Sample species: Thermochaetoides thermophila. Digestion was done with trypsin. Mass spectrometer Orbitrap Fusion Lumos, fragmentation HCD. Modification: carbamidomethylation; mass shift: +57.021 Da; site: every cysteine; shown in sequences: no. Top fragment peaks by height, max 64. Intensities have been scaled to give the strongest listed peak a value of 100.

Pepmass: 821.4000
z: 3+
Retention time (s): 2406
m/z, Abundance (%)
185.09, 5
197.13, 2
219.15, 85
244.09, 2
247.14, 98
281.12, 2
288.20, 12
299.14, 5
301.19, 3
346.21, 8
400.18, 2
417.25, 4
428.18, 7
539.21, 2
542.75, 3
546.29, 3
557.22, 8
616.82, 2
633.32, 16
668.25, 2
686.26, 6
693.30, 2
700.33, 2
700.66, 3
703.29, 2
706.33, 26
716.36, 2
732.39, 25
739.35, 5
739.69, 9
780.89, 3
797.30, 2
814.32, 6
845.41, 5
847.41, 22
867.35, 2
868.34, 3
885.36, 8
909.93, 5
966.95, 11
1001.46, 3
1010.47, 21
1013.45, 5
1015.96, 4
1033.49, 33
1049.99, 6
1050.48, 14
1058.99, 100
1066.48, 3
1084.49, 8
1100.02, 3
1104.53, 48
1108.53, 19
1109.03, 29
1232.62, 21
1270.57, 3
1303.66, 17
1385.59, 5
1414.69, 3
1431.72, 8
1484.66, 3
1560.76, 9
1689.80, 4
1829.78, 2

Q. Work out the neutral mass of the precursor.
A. First m/z − 1.00728, then × 3: 2461.178 Da.

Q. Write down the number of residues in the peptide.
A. The peptide has 21 residues.

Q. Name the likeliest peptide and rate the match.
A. FVVPSNEEEQAKAWDVSEELR, probability 0.99

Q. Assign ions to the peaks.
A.
185.09,internal PS
197.13,internal VP
219.15,a2
244.09,internal NE
247.14,b2
281.12,internal PSN-18
288.20,y2
299.14,internal PSN
346.21,b3
417.25,y3
428.18,internal PSNE
546.29,y4
557.22,internal PSNEE
616.82,y10^2
633.32,y5
686.26,internal PSNEEE
706.33,y18^3
716.36,y12^2
732.39,y6
739.35,y19^3
739.69,y19^3 M+1
780.89,y13^2
845.41,y14^2
847.41,y7
909.93,y15^2
966.95,y16^2
1001.46,y17-18^2
1010.47,y17^2
1013.45,b9-18
1033.49,y8
1049.99,y18-18^2
1050.48,y18-17^2
1058.99,y18^2
1100.02,y19-17^2
1104.53,y9
1108.53,y19^2
1109.03,y19^2 M+1
1232.62,y10
1303.66,y11
1414.69,y12-17
1431.72,y12
1560.76,y13
1689.80,y14